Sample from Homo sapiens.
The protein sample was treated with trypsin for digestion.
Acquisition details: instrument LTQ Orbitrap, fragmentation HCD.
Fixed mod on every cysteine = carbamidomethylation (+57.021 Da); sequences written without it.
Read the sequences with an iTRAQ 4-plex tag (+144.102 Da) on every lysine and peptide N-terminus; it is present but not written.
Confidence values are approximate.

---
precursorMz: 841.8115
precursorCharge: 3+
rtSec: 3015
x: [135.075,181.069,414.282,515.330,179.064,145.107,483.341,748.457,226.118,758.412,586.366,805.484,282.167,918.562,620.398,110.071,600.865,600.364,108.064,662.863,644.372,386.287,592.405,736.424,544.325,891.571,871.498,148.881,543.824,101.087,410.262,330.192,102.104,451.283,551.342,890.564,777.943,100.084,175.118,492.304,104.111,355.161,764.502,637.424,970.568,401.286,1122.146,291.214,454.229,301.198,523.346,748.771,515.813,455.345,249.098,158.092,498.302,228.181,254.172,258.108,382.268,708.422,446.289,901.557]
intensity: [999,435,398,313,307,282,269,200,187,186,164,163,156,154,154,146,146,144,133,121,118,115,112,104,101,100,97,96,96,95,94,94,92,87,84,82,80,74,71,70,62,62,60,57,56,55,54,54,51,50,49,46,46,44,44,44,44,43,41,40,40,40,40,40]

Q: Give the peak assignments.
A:
y1 +R: 175.118
y3 +LL: 401.286
y4 +N: 515.330
y5 +E: 644.372
y6 +N: 758.412
y7 +L: 871.498
y8 +V: 970.568
y11(2+) +PQE: 662.863
b1 +H: 282.167
b3 +PI: 492.304
b4 +K: 764.502
b5 +H: 901.557
b5(2+): 451.283
b7(2+) +QG: 543.824
b8(2+) +L: 600.364
y1-17: 158.092
y4-17: 498.302
a1: 254.172
internal PQE: 355.161
internal PQEV: 454.229
internal PIK: 483.341
internal IKH: 523.346
internal PIKH: 620.398
internal PIKHQ: 748.457
imm H: 110.071
intact tag: 145.107
b7(2+) iso1: 544.325
b8(2+) iso1: 600.865

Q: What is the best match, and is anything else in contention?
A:
1. HPIKHQGLPQEVLNENLLR, probability 99%

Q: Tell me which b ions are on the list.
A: b1, b3, b4, b5, b7 and b8.